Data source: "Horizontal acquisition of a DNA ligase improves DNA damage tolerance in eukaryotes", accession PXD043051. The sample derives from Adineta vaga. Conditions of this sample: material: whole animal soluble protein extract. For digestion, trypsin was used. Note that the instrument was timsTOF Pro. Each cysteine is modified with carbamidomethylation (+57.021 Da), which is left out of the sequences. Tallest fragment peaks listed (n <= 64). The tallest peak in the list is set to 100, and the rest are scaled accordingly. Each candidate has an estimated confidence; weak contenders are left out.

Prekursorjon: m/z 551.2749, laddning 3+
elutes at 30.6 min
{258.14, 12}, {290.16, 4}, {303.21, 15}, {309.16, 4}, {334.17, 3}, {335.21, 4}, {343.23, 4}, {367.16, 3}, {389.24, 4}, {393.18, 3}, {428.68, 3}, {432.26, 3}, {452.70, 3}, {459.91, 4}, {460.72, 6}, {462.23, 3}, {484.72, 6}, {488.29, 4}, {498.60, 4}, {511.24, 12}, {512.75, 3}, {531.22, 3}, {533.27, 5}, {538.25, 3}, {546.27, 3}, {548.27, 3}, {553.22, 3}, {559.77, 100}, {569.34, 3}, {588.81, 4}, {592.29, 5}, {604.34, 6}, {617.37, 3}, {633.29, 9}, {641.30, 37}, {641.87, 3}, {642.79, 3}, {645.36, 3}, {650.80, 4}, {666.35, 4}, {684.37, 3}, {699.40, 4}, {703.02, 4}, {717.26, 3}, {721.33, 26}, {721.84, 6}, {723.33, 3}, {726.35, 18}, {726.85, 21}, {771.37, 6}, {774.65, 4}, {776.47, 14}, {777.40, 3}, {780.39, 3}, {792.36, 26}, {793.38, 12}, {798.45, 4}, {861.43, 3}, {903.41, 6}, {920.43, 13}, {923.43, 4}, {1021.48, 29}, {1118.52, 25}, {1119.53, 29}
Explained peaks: 303.21 y2 +KR, 432.26 y3 +E, 592.29 y4 +C, 721.33 y5 +E, 792.36 y6 +A, 920.43 y7 +Q, 460.72 y7 2+, 1021.48 y8 +T, 511.24 y8 2+, 1118.52 y9 +P, 559.77 y9 2+, 641.30 y10 2+ +Y, 726.35 y12 2+ +GL, 258.14 b3 +SLG, 903.41 y7-NH3, 726.85 y12 2+ iso1, 1119.53 y9 iso1
Possible sequences:
#1 SLGLYPTQAECEKR (tentative)
#2 SLGIYPTQAECEKR (tentative)
Precursor neutral mass: 1650.803 Da